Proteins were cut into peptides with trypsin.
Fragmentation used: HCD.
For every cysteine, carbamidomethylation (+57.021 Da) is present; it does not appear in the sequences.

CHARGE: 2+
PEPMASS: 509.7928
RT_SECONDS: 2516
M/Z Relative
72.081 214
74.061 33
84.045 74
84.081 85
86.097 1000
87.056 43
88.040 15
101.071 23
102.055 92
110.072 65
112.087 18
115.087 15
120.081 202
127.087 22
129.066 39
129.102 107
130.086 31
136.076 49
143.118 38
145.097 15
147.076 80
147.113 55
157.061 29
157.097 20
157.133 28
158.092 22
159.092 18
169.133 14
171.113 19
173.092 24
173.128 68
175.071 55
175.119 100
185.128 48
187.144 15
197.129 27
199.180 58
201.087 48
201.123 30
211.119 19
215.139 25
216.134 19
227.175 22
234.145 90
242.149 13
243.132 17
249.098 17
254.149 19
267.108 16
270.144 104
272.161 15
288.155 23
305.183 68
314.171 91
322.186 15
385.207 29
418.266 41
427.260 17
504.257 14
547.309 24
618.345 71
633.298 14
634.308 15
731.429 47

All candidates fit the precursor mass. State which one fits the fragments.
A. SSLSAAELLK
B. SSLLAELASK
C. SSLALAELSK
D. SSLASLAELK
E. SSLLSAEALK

Result: B, SSLLAELASK.

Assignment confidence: near certain
Ions assigned:
E-H2O immonium	84.045
K-NH3 immonium	84.081
L/I immonium	86.097
E immonium	102.055
y1-H2O	129.102
y1-NH3	130.086
a2	147.076
y1	147.113
b2-H2O	157.061
LA-CO internal	157.133
AE-CO internal	173.092
SL-CO internal	173.128
b2	175.071
LA internal	185.128
LL-CO internal	199.180
AE internal	201.087
SL internal	201.123
EL-CO internal	215.139
y2-H2O	216.134
LL internal	227.175
y2	234.145
EL internal	243.132
LAS-H2O internal	254.149
b3-H2O	270.144
LAS internal	272.161
b3	288.155
y3	305.183
LAE internal	314.171
AELA internal	385.207
y4	418.266
y5	547.309
y6	618.345
y7	731.429